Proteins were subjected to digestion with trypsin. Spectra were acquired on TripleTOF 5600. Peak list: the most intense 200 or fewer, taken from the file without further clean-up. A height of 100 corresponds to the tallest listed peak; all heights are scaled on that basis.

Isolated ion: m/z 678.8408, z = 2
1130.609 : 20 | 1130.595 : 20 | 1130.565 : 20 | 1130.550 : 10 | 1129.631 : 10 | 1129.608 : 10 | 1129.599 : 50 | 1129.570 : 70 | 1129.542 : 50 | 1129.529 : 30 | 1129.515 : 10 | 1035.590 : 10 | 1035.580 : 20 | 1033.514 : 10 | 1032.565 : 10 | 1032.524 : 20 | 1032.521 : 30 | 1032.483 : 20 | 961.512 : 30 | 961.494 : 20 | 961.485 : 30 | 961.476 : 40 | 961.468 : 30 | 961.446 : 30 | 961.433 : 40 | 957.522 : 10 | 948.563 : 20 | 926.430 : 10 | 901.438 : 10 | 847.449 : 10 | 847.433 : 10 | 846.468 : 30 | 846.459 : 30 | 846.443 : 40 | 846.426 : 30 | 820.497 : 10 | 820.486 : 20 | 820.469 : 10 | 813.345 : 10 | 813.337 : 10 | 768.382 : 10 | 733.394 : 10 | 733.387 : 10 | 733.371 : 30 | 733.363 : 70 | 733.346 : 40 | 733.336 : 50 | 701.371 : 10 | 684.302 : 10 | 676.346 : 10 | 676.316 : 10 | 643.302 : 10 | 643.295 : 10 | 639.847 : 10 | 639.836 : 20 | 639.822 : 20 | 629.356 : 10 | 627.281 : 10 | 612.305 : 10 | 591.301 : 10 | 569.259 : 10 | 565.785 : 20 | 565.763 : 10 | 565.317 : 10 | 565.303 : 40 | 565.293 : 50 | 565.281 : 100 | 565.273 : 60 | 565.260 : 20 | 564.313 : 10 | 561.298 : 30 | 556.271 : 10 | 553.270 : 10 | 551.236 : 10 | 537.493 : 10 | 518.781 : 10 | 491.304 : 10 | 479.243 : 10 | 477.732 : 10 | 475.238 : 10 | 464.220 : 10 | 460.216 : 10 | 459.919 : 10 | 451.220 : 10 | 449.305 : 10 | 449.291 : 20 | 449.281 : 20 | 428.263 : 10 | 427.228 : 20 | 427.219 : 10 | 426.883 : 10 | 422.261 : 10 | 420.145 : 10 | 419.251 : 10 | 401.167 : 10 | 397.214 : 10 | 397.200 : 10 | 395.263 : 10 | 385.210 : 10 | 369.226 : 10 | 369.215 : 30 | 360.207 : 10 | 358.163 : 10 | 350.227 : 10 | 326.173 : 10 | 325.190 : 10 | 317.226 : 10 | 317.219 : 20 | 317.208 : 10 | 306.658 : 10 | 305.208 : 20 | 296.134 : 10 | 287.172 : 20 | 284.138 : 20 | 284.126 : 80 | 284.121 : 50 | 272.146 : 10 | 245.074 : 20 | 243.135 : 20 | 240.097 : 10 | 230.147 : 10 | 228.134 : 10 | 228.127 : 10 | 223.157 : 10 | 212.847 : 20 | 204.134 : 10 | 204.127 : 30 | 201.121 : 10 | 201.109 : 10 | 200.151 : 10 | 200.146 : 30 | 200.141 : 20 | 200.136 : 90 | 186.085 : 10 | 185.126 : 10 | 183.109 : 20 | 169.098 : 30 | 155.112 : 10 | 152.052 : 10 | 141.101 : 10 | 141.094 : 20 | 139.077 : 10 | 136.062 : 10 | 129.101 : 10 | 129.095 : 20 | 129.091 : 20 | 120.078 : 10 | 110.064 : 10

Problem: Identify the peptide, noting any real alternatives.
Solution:
1. NLPADIGDDELGK (0.99)

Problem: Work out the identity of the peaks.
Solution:
- y1-H2O+, 129.101
- a2+, 200.141
- y2+, 204.134
- b2+, 228.134
- y3+, 317.219
- b3+, 325.190
- y7-H2O++, 358.163
- y11-H2O++, 556.271
- y5+, 561.298
- y11++, 565.273
- y6+, 676.316
- y7+, 733.336
- y8+, 846.426
- y9+, 961.446
- y10+, 1032.483
- y11+, 1129.542

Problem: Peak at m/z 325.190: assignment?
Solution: Identity of m/z 325.190: b3+ - the first 3 residues (NLP), charge 1+.

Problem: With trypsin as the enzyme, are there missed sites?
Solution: None.

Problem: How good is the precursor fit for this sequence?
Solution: The m/z calculates to 678.8357, so the error is +7.5 ppm.

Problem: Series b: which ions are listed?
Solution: b2 and b3.